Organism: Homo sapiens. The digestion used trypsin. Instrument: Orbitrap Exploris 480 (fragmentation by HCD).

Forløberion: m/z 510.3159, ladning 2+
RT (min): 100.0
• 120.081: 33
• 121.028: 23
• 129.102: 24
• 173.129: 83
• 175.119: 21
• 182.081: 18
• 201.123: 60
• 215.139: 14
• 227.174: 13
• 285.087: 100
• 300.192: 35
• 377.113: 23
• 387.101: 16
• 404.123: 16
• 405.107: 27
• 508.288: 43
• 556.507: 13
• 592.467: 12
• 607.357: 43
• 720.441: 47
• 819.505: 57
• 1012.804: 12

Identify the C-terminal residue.
Residue: arginine (R).

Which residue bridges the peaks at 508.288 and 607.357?
Measured gap 99.069 versus residue mass 99.068: a match to valine (V).

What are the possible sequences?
{"SIVLVSFVR": "99%"}

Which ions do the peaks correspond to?
173.129 = a2 | 201.123 = b2 | 819.505 = y7 | 720.441 = y6 | 607.357 = y5 | 508.288 = y4 | 300.192 = b3 | 120.081 = immonium F | 175.119 = y1

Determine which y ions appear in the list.
y1, y4, y5, y6 and y7.